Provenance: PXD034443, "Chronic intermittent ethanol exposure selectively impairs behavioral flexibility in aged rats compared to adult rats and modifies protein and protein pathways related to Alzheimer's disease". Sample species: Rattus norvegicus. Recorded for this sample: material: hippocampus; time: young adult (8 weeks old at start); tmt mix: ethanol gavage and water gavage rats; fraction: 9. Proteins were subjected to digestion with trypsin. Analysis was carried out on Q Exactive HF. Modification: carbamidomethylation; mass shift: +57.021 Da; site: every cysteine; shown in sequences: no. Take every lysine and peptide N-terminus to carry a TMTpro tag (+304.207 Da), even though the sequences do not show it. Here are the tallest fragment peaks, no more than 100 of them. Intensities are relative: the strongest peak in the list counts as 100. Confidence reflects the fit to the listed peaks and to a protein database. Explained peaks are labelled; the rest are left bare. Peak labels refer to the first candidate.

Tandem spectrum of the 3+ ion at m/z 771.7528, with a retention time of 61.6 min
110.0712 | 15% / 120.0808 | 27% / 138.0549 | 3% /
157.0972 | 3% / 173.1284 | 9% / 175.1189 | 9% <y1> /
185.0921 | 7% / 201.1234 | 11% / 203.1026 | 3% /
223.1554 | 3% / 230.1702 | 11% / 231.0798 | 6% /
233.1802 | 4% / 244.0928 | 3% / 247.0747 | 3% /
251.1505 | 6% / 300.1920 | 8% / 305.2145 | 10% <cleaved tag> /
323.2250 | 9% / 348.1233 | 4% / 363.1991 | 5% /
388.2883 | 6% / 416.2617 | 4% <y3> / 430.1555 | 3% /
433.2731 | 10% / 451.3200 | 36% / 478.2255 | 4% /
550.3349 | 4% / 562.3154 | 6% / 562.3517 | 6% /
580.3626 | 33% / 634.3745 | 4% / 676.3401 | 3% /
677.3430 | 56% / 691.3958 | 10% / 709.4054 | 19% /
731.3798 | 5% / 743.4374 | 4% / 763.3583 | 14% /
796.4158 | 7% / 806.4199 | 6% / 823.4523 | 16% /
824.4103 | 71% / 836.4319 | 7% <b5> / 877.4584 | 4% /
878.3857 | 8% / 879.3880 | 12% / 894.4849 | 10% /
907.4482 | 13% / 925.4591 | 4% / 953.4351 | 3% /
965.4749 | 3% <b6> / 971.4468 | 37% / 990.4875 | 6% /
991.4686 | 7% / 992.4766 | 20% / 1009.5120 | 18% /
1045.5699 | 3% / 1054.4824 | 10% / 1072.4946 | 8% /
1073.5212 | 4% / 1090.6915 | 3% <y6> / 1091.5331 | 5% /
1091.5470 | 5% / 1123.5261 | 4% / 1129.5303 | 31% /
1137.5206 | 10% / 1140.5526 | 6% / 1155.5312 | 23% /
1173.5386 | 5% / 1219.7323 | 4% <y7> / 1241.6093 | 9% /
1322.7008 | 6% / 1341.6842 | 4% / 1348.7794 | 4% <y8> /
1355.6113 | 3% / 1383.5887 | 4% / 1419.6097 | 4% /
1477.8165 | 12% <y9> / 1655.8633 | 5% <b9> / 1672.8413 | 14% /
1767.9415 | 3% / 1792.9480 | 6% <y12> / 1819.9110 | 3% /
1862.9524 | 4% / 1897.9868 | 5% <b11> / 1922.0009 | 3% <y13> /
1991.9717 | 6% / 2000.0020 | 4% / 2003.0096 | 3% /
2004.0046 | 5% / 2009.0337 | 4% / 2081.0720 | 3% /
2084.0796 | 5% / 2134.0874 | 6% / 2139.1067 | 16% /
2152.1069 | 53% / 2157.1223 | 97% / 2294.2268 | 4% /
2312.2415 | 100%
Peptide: SESLDEEEKLELQR, probability 90%
Mods: only the fixed ones
Chemical formula: C86[13C]14H167N21[15N]4O36
Mass error: +0.4 ppm
Intensity explained: 7%
Bonds covered: 9 of 13
From protein: cAMP regulated phosphoprotein 21 (Arpp21, A0A0G2JVX9)
Protein positions: 30-43
Taxon: Rattus norvegicus
Measured neutral mass: 2312.237 Da
Probable co-eluting peptide: QEDFM[+15.9949]TTMDANEEK, 3+, precursor 771.70. Ions: y1 451.3200, b2 562.3154, y2 580.3626, b3 677.3430, y3 709.4054, y4 823.4523, b4 824.4103, y5 894.4849, b5 971.4468, y6 1009.5120, b6 1072.4946, y7 1140.5526, b7 1173.5386, b9 1419.6097